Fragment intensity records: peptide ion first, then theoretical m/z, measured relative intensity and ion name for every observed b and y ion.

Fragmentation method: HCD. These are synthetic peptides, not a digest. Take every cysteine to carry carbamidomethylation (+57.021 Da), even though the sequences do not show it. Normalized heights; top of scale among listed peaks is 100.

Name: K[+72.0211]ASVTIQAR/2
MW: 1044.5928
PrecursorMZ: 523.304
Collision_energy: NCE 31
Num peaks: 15
175.119 11 y1
246.156 4 y2
272.160 33 b2
294.677 1 y5^2
359.193 23 b3
374.215 8 y3
387.727 1 y7^2
458.261 1 b4
487.299 11 y4
559.309 1 b5
588.346 28 y5
687.415 21 y6
774.447 100 y7
845.484 49 y8
871.488 1 b8

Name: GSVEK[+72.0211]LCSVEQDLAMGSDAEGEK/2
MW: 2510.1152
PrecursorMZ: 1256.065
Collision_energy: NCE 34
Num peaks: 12
147.113 32 y1
333.177 93 y3
373.172 27 b4
462.219 36 y4
533.257 61 y5
573.288 56 b5
735.316 31 y7
792.337 100 y8
923.378 57 y9
994.415 66 y10
1222.526 25 y12
1479.627 39 y14

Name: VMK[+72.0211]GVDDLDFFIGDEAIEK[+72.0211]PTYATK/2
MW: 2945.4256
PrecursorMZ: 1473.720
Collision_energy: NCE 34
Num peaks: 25
147.113 3 y1
231.116 3 b2
248.160 8 y2
319.198 14 y3
431.232 18 b3
482.261 13 y4
488.254 16 b4
583.309 4 y5
587.322 4 b5
680.361 100 y6
702.349 2 b6
804.412 2 y14^2
817.376 4 b7
880.477 28 y7
930.460 2 b8
1009.520 15 y8
1045.487 5 b9
1122.604 7 y9
1192.555 2 b10
1193.641 6 y10
1322.684 6 y11
1437.711 4 y12
1494.732 21 y13
1607.816 7 y14
1754.885 5 y15